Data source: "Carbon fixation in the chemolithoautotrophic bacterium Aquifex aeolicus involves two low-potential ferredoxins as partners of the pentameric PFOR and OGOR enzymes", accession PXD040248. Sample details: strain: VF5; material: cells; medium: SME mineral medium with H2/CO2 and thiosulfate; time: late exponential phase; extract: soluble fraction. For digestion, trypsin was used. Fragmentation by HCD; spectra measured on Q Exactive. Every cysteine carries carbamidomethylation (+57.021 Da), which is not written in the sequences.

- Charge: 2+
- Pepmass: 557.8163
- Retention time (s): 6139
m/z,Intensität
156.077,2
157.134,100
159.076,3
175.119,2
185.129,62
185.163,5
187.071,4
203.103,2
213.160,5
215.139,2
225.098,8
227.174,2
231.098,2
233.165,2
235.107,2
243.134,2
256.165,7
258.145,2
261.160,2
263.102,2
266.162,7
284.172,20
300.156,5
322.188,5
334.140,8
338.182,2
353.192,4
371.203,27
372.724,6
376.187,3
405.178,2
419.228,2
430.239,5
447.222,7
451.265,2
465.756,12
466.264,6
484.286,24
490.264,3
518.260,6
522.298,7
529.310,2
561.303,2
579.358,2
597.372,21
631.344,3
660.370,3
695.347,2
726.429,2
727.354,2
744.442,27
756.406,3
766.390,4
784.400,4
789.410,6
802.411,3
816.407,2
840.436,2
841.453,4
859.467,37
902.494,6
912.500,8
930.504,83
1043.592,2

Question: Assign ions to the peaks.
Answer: 284.172 -> y2; 371.203 -> y3; 484.286 -> y4; 597.372 -> y5; 372.724 -> y6^2; 859.467 -> y7; 430.239 -> y7^2; 930.504 -> y8; 465.756 -> y8^2; 1043.592 -> y9; 522.298 -> y9^2; 185.129 -> b2; 256.165 -> b3; 518.260 -> b5; 631.344 -> b6; 266.162 -> y2-H2O; 353.192 -> y3-H2O; 579.358 -> y5-H2O; 841.453 -> y7-H2O; 912.500 -> y8-H2O; 157.134 -> a2; 490.264 -> a5; 159.076 -> internal AD-CO; 187.071 -> internal AD; 225.098 -> internal SH; 227.174 -> internal IL; 233.165 -> internal FI-CO; 235.107 -> internal DF-CO; 261.160 -> internal FI; 263.102 -> internal DF; 300.156 -> internal LAD; 334.140 -> internal ADF; 338.182 -> internal LSH; 376.187 -> internal DFI; 447.222 -> internal LADF; 451.265 -> internal ILSH

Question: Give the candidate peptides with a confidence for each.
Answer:
1. ALADFILSHK (prob. 0.99)

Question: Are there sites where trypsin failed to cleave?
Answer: None present.

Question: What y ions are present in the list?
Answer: y2, y3, y4, y5, y6, y7, y8 and y9.

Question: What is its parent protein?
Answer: Cytochrome c552 (cycB2, O67504), residues 95 to 104.